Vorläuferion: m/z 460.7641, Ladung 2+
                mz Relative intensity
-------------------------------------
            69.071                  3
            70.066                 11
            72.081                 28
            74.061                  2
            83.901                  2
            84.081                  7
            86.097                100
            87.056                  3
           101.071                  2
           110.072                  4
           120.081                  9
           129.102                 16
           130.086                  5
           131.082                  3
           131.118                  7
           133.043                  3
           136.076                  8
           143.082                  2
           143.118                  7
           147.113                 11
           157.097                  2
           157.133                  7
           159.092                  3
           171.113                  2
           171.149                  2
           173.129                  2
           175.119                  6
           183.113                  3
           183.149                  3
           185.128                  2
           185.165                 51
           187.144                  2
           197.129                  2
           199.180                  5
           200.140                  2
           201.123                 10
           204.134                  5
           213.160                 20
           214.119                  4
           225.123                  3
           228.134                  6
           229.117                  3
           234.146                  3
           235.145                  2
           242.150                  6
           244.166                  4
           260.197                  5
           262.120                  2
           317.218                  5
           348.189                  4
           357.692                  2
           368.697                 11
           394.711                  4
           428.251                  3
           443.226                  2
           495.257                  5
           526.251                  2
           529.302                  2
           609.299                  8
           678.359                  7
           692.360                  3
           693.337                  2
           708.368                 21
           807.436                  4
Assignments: immonium V = 72.081 | immonium K-NH3 = 84.081 | immonium L/I = 86.097 | immonium N = 87.056 | immonium F = 120.081 | y1-H2O = 129.102 | y1-NH3 = 130.086 | y1 = 147.113 | a2 = 185.165 | b2 = 213.160 | int VN = 214.119 | y2 = 234.146 | int NF = 262.120 | y3 = 348.189 | y4 = 495.257 | y5 = 609.299 | y6 = 708.368 | y7 = 807.436
Assignment: IVVNFNSK - firm, 99%
Elemental formula: C42H69N11O12; Theoretical neutral mass: 919.5127 Da; Species: Psylliodes chrysocephalus; Observed mass: 919.514 Da

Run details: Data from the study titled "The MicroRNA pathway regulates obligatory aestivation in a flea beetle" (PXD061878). organism=Psylliodes chrysocephalus. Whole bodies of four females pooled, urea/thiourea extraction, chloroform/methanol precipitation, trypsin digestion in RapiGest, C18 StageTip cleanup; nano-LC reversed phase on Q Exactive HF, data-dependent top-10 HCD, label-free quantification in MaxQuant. The sample: material: whole body, adult females (pool of 4). The peptides come from proteins digested with trypsin. Peptide fragmentation: HCD.